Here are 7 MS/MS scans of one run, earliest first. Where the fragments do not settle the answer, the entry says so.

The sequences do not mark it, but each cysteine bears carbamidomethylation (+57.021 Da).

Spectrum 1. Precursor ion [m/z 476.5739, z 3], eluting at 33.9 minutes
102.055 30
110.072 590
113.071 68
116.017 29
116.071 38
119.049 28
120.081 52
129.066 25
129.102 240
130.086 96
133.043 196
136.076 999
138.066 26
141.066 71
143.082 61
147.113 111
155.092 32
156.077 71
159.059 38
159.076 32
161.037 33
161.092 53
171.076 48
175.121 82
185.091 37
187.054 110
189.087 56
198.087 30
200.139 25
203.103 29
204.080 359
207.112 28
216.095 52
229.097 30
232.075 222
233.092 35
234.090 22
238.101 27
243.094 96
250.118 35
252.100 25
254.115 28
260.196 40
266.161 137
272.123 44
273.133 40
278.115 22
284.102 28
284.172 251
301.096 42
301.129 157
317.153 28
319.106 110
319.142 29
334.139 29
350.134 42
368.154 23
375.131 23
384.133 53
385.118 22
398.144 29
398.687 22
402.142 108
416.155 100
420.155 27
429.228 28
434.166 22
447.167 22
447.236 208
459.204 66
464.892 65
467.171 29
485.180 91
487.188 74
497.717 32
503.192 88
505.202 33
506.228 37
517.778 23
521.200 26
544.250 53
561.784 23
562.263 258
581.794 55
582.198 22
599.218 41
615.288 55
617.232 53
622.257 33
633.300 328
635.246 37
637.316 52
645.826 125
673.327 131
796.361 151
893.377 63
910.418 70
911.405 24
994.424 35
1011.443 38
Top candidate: HQEMVREETLR
Conf.: very weak, 25%
Annotated peaks:
102.06: immonium E
110.07: immonium H
175.12: y1
198.09: b3 2+
581.79: y9 2+
637.32: y10-NH3 2+
645.83: y10 2+
910.42: b7
Likely co-fragmented peptide: CASTTNYADYHK, 3+, precursor 477.54. Ions: y1 147.11, b2 232.08, y2 284.17, b3 319.11, b4 420.16, y3 447.24, b5 521.20, y4 562.26, y5 633.30, b6 635.25, y6 796.36

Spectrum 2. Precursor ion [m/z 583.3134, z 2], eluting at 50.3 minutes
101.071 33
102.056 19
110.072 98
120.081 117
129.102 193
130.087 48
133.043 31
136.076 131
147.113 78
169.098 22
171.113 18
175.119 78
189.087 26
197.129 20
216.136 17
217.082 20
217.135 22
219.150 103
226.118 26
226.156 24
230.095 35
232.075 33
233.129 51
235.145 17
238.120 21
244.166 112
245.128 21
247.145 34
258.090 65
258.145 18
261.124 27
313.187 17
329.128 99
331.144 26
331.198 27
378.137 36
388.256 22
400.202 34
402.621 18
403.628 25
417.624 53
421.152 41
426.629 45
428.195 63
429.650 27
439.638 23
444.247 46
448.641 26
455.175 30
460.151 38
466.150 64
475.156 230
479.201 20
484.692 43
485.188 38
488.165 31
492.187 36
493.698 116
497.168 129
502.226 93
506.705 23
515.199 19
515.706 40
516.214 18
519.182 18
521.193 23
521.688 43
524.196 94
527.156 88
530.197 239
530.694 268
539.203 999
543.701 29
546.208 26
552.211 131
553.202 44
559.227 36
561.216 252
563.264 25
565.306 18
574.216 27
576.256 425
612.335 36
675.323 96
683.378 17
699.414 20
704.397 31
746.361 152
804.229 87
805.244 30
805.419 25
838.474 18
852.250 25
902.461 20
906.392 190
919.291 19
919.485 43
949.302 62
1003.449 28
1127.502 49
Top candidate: VFNTSTQIQK
Conf.: weak, 40%
Annotated peaks:
101.07: immonium Q
120.08: immonium F
129.10: y1-H2O
130.09: y1-NH3
147.11: y1
219.15: a2
247.15: b2
258.15: y2-NH3
388.26: y3
704.40: y6
902.46: y8-NH3
919.49: y8

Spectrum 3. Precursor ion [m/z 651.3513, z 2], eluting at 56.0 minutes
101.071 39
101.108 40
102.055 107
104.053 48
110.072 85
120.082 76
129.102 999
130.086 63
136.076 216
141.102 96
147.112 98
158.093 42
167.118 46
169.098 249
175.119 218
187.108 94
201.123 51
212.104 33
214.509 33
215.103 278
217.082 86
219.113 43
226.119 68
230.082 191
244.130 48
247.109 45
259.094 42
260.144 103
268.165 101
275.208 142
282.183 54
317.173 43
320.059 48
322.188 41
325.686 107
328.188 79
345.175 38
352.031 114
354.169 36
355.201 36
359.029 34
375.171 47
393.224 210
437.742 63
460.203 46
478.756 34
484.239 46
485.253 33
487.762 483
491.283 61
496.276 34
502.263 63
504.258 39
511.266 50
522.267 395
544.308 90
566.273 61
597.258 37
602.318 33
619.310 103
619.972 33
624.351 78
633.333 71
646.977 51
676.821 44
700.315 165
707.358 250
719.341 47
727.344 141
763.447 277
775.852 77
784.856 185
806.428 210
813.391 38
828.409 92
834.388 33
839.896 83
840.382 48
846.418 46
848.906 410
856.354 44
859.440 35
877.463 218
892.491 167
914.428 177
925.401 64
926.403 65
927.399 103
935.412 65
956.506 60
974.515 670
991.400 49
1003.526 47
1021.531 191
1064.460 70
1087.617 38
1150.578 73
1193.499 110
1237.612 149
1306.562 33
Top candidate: VDLQGRHTTFK
Conf.: weak, 40%
Annotated peaks:
101.07: immonium Q
101.11: immonium K
110.07: immonium H
120.08: immonium F
129.10: y1-H2O
130.09: y1-NH3
147.11: y1
187.11: a2
215.10: b2
317.17: y5 2+
328.19: b3
478.76: y8-H2O 2+
487.76: y8 2+
496.28: y4
544.31: y9 2+
633.33: y5
806.43: b7
956.51: y8-H2O
974.52: y8
1087.62: y9

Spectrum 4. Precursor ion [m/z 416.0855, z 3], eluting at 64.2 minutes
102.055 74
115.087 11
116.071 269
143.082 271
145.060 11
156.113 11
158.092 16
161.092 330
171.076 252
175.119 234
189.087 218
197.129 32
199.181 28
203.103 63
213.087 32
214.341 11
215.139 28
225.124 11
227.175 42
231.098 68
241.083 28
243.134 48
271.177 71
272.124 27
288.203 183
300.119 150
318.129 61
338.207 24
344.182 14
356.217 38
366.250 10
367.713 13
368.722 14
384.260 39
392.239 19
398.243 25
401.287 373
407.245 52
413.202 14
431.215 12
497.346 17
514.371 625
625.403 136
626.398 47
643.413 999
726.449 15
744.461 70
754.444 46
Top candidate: unknown

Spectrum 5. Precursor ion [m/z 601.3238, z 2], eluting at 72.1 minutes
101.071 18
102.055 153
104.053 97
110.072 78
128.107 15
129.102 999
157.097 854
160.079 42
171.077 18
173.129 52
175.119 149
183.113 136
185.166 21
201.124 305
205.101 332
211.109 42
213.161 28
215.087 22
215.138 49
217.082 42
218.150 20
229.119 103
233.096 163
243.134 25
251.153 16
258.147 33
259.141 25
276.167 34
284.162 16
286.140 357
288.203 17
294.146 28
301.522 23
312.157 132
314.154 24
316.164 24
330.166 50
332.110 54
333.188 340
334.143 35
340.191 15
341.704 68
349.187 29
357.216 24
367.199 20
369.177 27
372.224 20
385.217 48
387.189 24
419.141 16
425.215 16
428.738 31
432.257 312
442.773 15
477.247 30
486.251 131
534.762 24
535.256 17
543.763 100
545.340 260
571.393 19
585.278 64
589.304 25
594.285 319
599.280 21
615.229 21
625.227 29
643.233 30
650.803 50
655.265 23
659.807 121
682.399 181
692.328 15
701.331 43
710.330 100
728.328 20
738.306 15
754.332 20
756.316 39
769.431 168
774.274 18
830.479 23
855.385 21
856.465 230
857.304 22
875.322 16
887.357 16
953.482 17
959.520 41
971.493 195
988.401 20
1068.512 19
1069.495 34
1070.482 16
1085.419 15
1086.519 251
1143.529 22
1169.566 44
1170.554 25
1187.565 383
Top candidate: not identified

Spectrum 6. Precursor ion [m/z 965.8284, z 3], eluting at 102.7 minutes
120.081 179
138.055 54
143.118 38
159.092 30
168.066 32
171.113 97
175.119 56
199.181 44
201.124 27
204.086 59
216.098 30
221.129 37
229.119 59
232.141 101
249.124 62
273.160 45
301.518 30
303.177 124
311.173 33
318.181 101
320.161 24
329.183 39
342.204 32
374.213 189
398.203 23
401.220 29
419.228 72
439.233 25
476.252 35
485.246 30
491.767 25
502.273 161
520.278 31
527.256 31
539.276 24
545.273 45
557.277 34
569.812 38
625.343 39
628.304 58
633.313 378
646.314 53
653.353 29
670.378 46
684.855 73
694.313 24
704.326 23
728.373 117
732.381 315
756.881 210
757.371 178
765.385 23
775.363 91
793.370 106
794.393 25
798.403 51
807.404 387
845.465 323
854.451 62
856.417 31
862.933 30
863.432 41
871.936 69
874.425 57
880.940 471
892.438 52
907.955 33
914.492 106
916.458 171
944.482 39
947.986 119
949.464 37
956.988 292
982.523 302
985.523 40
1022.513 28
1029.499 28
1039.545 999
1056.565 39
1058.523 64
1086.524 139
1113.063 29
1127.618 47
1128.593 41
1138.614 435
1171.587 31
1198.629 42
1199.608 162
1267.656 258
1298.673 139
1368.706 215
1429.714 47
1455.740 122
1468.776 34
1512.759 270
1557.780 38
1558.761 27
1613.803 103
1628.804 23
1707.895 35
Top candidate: unidentified
A peptide near this m/z would explain some peaks: VAFTGSTEVGHLVMQAAGR, 2+, precursor 965.99. Ions: b2 171.11, y1 175.12, y2 232.14, y3 303.18, b3 318.18, y4 374.21, b4 419.23, b5 476.25, y5 502.27, y6 633.31, y7 732.38, b8 793.37, y8 845.47, b9 892.44, b10 949.46, y9 982.52, y10 1039.55, b11 1086.52, y11 1138.61, b12 1199.61, y12 1267.66, b13 1298.67, y13 1368.71, b14 1429.71, y14 1455.74, y15 1512.76, b15 1557.78, y16 1613.80, b16 1628.80

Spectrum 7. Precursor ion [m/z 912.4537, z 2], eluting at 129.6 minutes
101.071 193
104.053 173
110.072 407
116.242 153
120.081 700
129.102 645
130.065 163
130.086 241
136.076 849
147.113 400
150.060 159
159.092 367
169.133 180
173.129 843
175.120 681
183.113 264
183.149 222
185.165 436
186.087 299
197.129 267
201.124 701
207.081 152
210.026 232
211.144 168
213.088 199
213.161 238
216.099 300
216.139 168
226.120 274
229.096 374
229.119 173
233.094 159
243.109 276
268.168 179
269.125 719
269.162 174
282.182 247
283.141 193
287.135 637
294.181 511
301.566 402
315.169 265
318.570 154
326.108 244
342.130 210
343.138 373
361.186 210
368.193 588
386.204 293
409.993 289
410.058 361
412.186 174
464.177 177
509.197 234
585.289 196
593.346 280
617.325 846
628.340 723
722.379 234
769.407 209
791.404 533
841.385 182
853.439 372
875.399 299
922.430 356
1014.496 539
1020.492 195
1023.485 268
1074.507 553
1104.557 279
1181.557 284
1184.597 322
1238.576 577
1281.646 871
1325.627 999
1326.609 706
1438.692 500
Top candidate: TVNNNPGLYEEWLFK
Conf.: very strong, 99%
Elemental formula: C85H122N20O25 | Theoretical neutral mass: 1822.8890 Da | Cleavages seen: 8 of 14 | Residues the ladder does not order: T1-V2, G7-L8, Y9-E11, W12-L13
Annotated peaks:
120.08: immonium F
129.10: y1-H2O
130.09: y1-NH3
136.08: immonium Y
147.11: y1
159.09: immonium W
173.13: a2
183.11: b2-H2O
201.12: b2
268.17: int PGL
269.13: int NPG
294.18: y2
315.17: b3
343.14: int NNN
412.19: b4-NH3
593.35: y4
1014.50: y7
1184.60: y9
1281.65: y10

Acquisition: This sample is of Dreissena rostriformis bugensis origin. Conditions of this sample: material: digestive gland. Enzyme used for proteolysis: trypsin. Analysis was carried out on Q Exactive HF-X.